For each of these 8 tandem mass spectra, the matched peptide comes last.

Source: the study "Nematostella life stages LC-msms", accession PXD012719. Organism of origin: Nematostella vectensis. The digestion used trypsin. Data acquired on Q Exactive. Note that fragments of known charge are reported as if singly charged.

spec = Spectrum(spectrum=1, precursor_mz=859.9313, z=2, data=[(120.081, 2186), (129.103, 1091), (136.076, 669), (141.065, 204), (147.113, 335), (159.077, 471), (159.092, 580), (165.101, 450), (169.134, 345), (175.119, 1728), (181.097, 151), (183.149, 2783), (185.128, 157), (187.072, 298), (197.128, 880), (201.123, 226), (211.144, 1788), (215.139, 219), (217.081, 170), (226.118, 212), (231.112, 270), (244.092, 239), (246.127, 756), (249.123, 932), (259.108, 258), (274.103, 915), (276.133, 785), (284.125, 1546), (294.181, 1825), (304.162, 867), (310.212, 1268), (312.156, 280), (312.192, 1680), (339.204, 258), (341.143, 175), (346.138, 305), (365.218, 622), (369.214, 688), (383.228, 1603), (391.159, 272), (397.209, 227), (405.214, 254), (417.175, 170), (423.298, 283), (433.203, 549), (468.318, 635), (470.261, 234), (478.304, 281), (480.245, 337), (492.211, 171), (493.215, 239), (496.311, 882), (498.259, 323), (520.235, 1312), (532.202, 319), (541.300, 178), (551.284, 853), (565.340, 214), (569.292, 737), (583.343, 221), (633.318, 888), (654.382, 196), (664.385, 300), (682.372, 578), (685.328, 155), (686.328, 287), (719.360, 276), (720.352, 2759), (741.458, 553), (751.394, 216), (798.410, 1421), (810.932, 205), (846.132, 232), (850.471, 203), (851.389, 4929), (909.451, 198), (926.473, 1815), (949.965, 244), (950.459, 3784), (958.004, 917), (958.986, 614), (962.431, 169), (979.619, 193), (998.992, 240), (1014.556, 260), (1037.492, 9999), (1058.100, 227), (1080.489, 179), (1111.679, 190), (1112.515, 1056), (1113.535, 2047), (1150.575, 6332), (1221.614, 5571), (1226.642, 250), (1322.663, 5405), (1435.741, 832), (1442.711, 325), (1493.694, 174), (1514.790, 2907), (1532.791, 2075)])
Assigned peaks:
mz,ion
175.119,y1+ +R
304.162,y2+ +E
433.203,y3+ +E
520.235,y4+ +S
633.318,y5+ +L
720.352,y6+ +S
851.389,y7+ +M
950.459,y8+ +V
1037.492,y9+ +S
1150.575,y10+ +L
1221.614,y11+ +A
1322.663,y12+ +T
1435.741,y13+ +L
1532.791,y14+ +P
187.072,b2+ +GE
284.125,b3+ +P
397.209,b4+ +L
498.259,b5+ +T
569.292,b6+ +A
682.372,b7+ +L
1514.790,y14-H2O+
480.245,b5-H2O+
551.284,b6-H2O+
751.394,b8-H2O+
850.471,b9-H2O+
159.077,a2+
369.214,a4+
470.261,a5+
541.300,a6+
654.382,a7+
183.149,PL-CO internal
185.128,AL internal
197.128,LT-H2O internal
201.123,LS internal
211.144,PL internal
215.139,LT internal
217.081,SE internal
294.181,PLT-H2O internal
312.192,PLT internal
383.228,PLTA internal
496.311,PLTAL internal
583.343,PLTALS internal
Candidates, best first:
1) GEPLTALSVMSLSEER [99%]
Mass error: -4.4 ppm
Precursor neutral mass: 1717.848 Da

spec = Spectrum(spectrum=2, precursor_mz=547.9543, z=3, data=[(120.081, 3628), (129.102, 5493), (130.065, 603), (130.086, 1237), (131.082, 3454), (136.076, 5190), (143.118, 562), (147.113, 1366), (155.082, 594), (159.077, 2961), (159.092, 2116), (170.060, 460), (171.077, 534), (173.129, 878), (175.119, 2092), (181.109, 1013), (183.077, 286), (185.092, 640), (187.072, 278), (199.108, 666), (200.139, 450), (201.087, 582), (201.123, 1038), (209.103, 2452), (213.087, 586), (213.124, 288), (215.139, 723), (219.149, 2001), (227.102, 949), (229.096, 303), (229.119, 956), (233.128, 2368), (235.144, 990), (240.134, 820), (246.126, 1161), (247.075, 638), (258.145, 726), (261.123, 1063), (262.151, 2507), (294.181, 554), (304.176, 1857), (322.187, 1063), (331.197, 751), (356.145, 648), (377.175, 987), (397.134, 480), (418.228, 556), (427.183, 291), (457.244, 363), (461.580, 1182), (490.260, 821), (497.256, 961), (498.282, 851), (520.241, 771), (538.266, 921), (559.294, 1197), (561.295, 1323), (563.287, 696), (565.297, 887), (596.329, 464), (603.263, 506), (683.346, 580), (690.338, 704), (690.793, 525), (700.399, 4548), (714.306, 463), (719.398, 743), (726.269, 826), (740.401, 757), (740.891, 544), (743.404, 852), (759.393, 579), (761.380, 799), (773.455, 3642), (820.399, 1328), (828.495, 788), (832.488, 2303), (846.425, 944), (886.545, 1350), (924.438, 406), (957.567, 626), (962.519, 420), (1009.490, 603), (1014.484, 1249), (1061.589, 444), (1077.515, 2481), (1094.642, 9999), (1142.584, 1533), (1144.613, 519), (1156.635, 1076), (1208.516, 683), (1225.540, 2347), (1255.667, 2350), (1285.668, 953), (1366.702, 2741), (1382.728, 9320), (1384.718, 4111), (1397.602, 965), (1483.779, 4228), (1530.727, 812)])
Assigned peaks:
mz,ion
147.113,y1+ +K
294.181,y2+ +F
457.244,y3+ +Y
1014.484,y8+
1142.584,y9+ +K
1255.667,y10+ +I
1384.718,y11+ +E
1483.779,y12+ +V
159.077,b2+ +SA
258.145,b3+ +V
129.102,y1-H2O+
130.086,y1-NH3+
563.287,y9-NH3++
1366.702,y11-H2O+
240.134,b3-H2O+
131.082,a2+
120.081,imm F
136.076,imm Y
Candidates, best first:
1) SAVEIKEEGNKYFK [99%]
Mass error: +0.1 ppm
Precursor neutral mass: 1640.841 Da

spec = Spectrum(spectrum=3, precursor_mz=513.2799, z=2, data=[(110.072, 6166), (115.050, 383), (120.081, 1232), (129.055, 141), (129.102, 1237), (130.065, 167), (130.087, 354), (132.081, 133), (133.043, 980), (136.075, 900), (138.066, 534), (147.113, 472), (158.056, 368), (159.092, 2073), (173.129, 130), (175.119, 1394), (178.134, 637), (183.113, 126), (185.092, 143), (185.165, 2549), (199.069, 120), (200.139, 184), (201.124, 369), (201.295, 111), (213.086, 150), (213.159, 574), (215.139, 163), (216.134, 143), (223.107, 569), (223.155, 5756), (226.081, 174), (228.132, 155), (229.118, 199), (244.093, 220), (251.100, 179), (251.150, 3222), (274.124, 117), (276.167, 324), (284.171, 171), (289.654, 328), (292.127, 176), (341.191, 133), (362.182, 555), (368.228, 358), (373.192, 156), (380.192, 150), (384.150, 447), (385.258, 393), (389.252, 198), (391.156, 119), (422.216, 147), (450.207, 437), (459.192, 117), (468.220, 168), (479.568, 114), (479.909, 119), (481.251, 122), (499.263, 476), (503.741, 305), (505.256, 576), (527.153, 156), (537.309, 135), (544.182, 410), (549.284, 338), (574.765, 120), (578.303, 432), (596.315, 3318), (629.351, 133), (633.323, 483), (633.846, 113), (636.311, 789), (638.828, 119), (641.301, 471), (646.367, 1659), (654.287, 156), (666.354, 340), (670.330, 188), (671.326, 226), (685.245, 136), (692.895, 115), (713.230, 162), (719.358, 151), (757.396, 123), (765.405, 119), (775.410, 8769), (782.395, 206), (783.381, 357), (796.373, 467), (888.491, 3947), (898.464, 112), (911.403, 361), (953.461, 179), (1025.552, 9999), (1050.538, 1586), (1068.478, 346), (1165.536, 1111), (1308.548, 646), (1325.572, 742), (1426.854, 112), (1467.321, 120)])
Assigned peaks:
mz,ion
175.119,y1+ +R
385.258,y3+ +PI
646.367,y5+ +FN
775.410,y6+ +E
888.491,y7+ +I
251.150,b2+ +HI
380.192,b3+ +E
641.301,b5+ +FN
368.228,y3-NH3+
757.396,y6-H2O+
362.182,b3-H2O+
223.155,a2+
1025.552,p+
110.072,imm H
120.081,imm F
Candidates, best first:
1) HIEFNPIR [98%]
Mass error: -0.2 ppm
Precursor neutral mass: 1024.545 Da

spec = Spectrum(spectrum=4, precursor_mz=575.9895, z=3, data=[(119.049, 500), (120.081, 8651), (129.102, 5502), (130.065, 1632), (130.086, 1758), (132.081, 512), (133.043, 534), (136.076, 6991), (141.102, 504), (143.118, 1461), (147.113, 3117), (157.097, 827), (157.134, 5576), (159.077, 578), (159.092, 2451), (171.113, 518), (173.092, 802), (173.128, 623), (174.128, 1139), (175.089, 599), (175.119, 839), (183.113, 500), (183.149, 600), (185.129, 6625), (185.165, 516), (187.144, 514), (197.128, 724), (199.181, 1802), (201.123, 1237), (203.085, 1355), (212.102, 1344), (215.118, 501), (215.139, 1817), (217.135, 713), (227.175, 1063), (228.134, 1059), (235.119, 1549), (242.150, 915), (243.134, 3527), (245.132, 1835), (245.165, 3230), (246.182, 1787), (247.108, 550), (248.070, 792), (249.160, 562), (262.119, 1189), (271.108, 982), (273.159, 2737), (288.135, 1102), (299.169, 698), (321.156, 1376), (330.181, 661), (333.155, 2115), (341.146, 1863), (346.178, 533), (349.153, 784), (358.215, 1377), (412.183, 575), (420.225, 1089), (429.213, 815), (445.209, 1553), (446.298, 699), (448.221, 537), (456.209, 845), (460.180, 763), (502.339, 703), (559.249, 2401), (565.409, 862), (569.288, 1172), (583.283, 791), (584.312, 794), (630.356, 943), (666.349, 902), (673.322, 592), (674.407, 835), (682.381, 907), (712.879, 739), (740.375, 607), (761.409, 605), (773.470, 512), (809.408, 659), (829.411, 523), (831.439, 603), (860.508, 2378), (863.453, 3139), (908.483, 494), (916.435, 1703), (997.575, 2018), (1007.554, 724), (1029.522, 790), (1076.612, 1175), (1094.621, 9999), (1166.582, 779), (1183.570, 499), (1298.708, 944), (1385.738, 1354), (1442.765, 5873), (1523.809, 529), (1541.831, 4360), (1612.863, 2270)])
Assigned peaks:
mz,ion
147.113,y1+ +K
246.182,y2+ +V
446.298,y4+ +SI
674.407,y6+ +VE
773.470,y7+ +V
860.508,y8+ +S
997.575,y9+ +H
1094.621,y10+ +P
1298.708,y12+ +GF
1385.738,y13+ +S
1442.765,y14+ +G
1541.831,y15+ +V
1612.863,y16+ +A
185.129,b2+ +IA
129.102,y1-H2O+
130.086,y1-NH3+
215.139,y4-NH3++
1076.612,y10-H2O+
712.879,y14-H2O++
1523.809,y15-H2O+
157.134,a2+
143.118,AV-CO internal
157.097,VG internal
171.113,AV internal
173.128,SI-CO internal
183.113,SI-H2O internal
201.123,SI internal
228.134,AVG internal
235.119,PH internal
349.153,GSGF internal
120.081,imm F
Candidates, best first:
1) IAVGSGFPHSVVESIVK [99%]
Mass error: +0.3 ppm
Precursor neutral mass: 1724.947 Da

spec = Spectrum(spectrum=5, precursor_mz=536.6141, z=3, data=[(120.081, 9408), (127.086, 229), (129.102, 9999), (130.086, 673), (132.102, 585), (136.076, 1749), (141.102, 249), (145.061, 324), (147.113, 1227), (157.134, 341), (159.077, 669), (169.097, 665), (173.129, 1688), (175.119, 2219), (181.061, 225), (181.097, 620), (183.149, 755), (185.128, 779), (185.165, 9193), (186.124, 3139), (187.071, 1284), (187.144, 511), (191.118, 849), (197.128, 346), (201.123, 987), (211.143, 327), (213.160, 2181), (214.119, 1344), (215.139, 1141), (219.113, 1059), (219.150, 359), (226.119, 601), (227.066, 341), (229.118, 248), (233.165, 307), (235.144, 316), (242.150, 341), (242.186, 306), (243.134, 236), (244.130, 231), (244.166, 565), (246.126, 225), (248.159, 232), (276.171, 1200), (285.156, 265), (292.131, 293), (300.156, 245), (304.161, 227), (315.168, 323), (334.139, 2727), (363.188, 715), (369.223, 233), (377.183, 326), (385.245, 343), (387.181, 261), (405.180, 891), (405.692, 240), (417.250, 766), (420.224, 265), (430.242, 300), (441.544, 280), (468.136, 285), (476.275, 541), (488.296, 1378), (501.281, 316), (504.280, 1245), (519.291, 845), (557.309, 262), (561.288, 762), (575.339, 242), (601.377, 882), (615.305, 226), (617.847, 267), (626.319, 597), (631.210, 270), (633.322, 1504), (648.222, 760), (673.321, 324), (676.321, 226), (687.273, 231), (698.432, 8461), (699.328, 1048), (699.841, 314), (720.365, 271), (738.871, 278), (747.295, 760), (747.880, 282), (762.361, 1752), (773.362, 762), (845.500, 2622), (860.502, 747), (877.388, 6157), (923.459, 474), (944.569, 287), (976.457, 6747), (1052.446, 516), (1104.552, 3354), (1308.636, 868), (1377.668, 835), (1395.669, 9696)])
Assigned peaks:
mz,ion
175.119,y1+ +R
304.161,y2+ +E
417.250,y3+ +L
633.322,y5+ +ES
762.361,y6+ +E
877.388,y7+ +D
976.457,y8+ +V
626.319,y10++ +FK
1308.636,y11+ +G
1395.669,y12+ +S
747.880,y13++ +V
213.160,b2+ +LV
504.280,b5+ +SGF
1104.552,b10+
244.130,y4-NH3++
615.305,y5-H2O+
1377.668,y12-H2O+
738.871,y13-H2O++
185.165,a2+
145.061,SG internal
173.129,SL-CO internal
201.123,SL internal
215.139,LE-CO internal
243.134,LE internal
276.171,FK internal
292.131,SGF internal
420.224,SGFK internal
120.081,imm F
Candidates, best first:
1) LVSGFKVDEESLER [99%]
Mass error: +0.1 ppm
Precursor neutral mass: 1606.820 Da

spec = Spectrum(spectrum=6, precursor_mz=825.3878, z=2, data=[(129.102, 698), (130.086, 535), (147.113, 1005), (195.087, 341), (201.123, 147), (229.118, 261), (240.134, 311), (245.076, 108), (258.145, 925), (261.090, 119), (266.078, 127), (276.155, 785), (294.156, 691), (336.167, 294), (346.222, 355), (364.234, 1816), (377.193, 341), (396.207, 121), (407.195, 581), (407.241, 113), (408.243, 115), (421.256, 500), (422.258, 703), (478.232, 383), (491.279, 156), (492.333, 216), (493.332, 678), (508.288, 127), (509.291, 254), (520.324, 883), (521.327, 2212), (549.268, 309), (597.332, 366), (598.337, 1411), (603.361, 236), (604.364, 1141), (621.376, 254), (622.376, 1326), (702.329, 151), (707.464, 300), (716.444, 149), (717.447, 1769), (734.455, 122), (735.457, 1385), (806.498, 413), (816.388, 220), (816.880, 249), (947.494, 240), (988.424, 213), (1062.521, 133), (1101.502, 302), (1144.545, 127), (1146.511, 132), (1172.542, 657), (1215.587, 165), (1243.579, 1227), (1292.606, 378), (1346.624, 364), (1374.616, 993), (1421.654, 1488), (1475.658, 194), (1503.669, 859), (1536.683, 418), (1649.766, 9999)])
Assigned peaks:
mz,ion
147.113,y1+ +K
276.155,y2+ +E
407.195,y3+ +M
478.232,y4+ +A
549.268,y5+ +A
396.207,y7++ +EL
947.494,y8+ +R
1062.521,y9+ +D
1292.606,y11+ +TE
1421.654,y12+ +E
1536.683,y13+ +D
229.118,b2+ +ID
988.424,b8+
1101.502,b9+ +L
1172.542,b10+ +A
1243.579,b11+ +A
1374.616,b12+ +M
1503.669,b13+ +E
129.102,y1-H2O+
130.086,y1-NH3+
258.145,y2-H2O+
702.329,y12-H2O++
201.123,a2+
1144.545,a10+
1215.587,a11+
1346.624,a12+
1475.658,a13+
816.388,p-H2O++
816.880,p-NH3++
1649.766,p+
Candidates, best first:
1) IDETEDRELAAMEK [99%]
Mass error: -0.2 ppm
Precursor neutral mass: 1648.761 Da

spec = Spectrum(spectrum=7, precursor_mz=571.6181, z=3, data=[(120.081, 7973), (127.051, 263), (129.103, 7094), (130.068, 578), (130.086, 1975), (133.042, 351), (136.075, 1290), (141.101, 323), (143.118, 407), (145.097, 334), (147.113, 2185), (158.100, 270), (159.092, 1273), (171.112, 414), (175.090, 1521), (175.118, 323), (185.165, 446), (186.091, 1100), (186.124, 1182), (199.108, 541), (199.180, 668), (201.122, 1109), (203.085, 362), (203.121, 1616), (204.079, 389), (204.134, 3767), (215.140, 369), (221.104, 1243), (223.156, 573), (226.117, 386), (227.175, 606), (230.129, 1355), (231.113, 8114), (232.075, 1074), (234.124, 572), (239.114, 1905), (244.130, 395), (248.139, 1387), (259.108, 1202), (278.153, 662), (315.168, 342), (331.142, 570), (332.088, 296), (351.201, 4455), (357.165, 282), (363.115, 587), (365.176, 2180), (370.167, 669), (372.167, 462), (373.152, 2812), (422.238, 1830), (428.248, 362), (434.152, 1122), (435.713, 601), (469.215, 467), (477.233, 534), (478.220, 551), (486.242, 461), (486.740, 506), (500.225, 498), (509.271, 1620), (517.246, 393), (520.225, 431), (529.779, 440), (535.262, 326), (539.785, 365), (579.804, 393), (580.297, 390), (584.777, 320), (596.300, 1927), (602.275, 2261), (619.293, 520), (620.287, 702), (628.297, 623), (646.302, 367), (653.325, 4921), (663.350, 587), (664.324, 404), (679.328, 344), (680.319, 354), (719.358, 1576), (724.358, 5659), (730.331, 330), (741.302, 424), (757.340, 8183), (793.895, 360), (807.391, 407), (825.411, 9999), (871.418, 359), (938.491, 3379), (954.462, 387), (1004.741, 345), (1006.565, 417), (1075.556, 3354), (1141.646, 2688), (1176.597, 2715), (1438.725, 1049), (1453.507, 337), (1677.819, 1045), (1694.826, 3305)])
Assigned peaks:
mz,ion
147.113,y1+ +K
204.134,y2+ +G
351.201,y3+ +F
422.238,y4+ +A
509.271,y5+ +S
596.300,y6+ +S
653.325,y7+ +G
724.358,y8+ +A
825.411,y9+ +T
938.491,y10+ +I
1075.556,y11+ +H
1176.597,y12+ +T
719.358,y14++ +NF
646.302,b12++
129.103,y1-H2O+
130.086,y1-NH3+
186.124,y2-H2O+
807.391,y9-H2O+
259.108,b2-NH3+
372.167,b3-H2O+
373.152,b3-NH3+
620.287,b5-H2O+
757.340,b6-H2O+
435.713,b7-H2O++
486.242,b8-H2O++
248.139,a2+
215.140,IT internal
221.104,TH-H2O internal
239.114,TH internal
500.225,NFTH internal
120.081,imm F
486.740,b8-H2O++ iso1
Candidates, best first:
1) QFNFTHITAGSSAFGK [99%]
Mass error: +0.4 ppm
Precursor neutral mass: 1711.832 Da

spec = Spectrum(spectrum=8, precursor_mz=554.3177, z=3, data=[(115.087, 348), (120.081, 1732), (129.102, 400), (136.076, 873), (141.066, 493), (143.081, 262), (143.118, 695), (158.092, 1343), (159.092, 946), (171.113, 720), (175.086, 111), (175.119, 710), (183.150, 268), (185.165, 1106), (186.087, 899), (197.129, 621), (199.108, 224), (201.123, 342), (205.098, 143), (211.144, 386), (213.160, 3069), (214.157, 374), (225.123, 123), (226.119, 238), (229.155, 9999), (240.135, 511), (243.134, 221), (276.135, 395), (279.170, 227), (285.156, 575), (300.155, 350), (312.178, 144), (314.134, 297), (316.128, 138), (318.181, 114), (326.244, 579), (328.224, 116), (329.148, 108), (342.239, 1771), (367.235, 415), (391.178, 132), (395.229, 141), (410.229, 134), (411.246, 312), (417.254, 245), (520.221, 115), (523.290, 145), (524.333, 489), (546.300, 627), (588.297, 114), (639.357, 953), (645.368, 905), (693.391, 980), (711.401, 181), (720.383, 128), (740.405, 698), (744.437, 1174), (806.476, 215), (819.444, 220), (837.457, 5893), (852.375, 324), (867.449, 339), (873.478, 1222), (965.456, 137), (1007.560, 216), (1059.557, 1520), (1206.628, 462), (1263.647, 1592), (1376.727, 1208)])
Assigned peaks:
mz,ion
175.119,y1+ +R
312.178,y2+ +H
411.246,y3+ +V
524.333,y4+ +I
639.357,y5+ +D
740.405,y6+ +T
837.457,y7+ +P
1007.560,y9+ +GL
711.401,b7+
158.092,y1-NH3+
819.444,y7-H2O+
410.229,y7-H2O++
225.123,b2-NH3+
395.229,b4-NH3+
523.290,b5-H2O+
693.391,b7-H2O+
806.476,b8-H2O+
214.157,a2+
300.155,GLE internal
314.134,PTD internal
Candidates, best first:
1) QLGLELGLPTDIVHR [99%]
Mass error: +0.3 ppm
Precursor neutral mass: 1659.931 Da